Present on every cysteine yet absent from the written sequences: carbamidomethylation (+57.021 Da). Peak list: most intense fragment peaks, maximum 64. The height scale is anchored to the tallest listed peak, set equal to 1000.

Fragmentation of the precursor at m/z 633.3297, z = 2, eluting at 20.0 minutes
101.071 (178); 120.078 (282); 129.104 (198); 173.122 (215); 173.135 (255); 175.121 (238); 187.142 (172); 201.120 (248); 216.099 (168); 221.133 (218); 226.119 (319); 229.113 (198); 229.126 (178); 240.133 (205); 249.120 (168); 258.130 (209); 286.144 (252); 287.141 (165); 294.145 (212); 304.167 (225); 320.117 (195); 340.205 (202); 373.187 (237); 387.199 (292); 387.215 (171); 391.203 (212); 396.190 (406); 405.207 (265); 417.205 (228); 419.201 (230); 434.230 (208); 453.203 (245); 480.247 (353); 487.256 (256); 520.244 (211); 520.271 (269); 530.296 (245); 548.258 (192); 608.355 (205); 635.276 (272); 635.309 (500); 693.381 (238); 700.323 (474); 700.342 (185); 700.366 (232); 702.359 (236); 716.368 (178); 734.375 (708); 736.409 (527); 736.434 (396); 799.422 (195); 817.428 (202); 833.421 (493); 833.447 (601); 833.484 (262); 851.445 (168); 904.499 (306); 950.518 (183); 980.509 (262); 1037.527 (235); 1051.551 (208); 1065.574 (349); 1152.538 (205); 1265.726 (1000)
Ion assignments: immonium F (120.078), y1-H2O (129.104), a2 (201.120), b3 (286.144), internal GFV (304.167), y4-NH3 (417.205), y4 (434.230), y5 (548.258), y6 (635.309), b7-H2O (700.366), y7-H2O (716.368), y7 (734.375), y8 (833.447), y9 (980.509), y10 (1037.527), y11 (1152.538)
Peptide: LDGFVVSNGTEK (almost certain, 99%)
Formula: C55H88N14O20 | Calculated monoisotopic mass: 1264.6299 Da | Precursor error: +11.8 ppm | Matched intensity: 27% | Neutral mass: 1264.645 Da

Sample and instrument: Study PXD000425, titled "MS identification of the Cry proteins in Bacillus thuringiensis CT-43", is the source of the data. Material from Bacillus thuringiensis was analysed. Recorded for this sample: strain: CT-43. The digest was prepared with trypsin.